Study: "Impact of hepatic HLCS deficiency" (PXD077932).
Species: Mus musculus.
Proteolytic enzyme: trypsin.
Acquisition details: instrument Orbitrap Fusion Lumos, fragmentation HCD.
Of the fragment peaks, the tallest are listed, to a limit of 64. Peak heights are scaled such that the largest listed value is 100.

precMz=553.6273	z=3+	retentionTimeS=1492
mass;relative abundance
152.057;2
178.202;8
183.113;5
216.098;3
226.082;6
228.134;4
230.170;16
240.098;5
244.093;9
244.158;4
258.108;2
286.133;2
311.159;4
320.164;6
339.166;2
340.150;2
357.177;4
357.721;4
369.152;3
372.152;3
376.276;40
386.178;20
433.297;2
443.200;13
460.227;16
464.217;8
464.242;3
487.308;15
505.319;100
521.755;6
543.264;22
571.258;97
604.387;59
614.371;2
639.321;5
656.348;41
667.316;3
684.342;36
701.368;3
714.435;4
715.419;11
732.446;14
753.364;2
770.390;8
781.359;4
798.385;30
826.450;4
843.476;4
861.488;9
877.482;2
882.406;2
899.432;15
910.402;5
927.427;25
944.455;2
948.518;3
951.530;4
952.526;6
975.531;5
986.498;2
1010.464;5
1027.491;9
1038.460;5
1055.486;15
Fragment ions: 376.28 [y1] | 505.32 [y2] | 604.39 [y3] | 732.45 [y4] | 861.49 [y5] | 975.53 [y6] | 386.18 [b4] | 443.20 [b5] | 571.26 [b6] | 286.13 [b6++] | 684.34 [b7] | 798.39 [b8] | 927.43 [b9] | 464.22 [b9++] | 1055.49 [b10] | 487.31 [y2-H2O] | 244.16 [y2-H2O++] | 714.44 [y4-H2O] | 715.42 [y4-NH3] | 357.72 [y4-H2O++] | 843.48 [y5-H2O] | 369.15 [b4-NH3] | 667.32 [b7-NH3] | 781.36 [b8-NH3] | 910.40 [b9-NH3] | 1038.46 [b10-NH3] | 543.26 [a6] | 656.35 [a7] | 770.39 [a8] | 899.43 [a9] | 1027.49 [a10] | 216.10 [int. NE-CO] | 226.08 [int. NE-H2O] | 228.13 [int. IN] | 240.10 [int. EQ-H2O] | 244.09 [int. NE] | 258.11 [int. EQ] | 339.17 [int. INE-H2O] | 357.18 [int. INE] | 372.15 [int. NEQ] | 230.17 [tag ion]
Sequence: RGGDGQINEQVEK[+229.1629]
How sure: 0.99
Modifications: a TMT 6/10/11-plex tag on K13
Elemental formula: C65[13C]4H116N21[15N]O25
Monoisotopic mass: 1657.8587 Da
Precursor error: +0.9 ppm
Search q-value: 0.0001
Protein: Peroxisomal membrane protein PEX14 (Pex14, Q9R0A0)
Location: 350-362
Protein's organism: Mus musculus
Measured neutral mass: 1657.860 Da
Stretches of unproven order: R1-D4